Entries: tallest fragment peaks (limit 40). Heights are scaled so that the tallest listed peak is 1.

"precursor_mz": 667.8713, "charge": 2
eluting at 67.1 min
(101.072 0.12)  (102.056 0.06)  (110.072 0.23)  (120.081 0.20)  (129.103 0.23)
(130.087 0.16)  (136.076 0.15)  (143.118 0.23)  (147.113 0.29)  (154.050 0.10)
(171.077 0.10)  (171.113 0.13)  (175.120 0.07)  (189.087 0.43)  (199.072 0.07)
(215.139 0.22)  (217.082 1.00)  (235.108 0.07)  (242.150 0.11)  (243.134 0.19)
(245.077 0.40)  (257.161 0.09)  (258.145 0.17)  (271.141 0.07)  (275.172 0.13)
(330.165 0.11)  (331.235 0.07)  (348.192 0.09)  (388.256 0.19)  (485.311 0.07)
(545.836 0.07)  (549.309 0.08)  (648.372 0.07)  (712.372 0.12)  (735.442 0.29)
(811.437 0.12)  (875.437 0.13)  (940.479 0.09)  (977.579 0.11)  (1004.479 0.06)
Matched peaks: y1 +K 147.113; y2 +Q 275.172; y3 +L 388.256; y6 +SFI 735.442; y7 +K(+114.04) 977.579; y8^2 +L 545.836; b2 +DE 245.077; y1-H2O 129.103; y1-NH3 130.087; y2-H2O 257.161; y2-NH3 258.145; a2 217.082; a3 330.165; EL-CO internal 215.139; SF internal 235.108; LQ internal 242.150; EL internal 243.134; SFI internal 348.192; imm Q 101.072; imm E 102.056; imm F 120.081
Putative IDs: {"DELK(+114.04)SFILQK": "99%"}
Modifications: a diglycine remnant of ubiquitin on K4
Formula: C60H99N15O19
Protein match: CUE domain-containing protein 2 (CUEDC2, Q9H467)
Position in protein: 210-219
Organism: Homo sapiens
Observed mass: 1333.728 Da
Order not shown by the fragments: D1-E2, S5-I7
Probably mixed in: SEIEYYAM(+15.99)LAK (2+, m/z 667.32): y3 331.235; y5 549.309; y6 712.372; y7 875.437; y8 1004.479

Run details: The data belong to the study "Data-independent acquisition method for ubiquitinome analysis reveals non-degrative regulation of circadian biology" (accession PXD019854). Organism of origin: Homo sapiens. Sample details: strain: U2OS; material: cells; treatment: MG132 (proteasome inhibitor); dose: 10 µM; time: 4 h; medium: DMEM with 10% fetal bovine serum; extract: diGly (K-ε-GG) antibody enrichment; fraction: pool P2. Digest: trypsin. Instrument and fragmentation method: Q Exactive, HCD.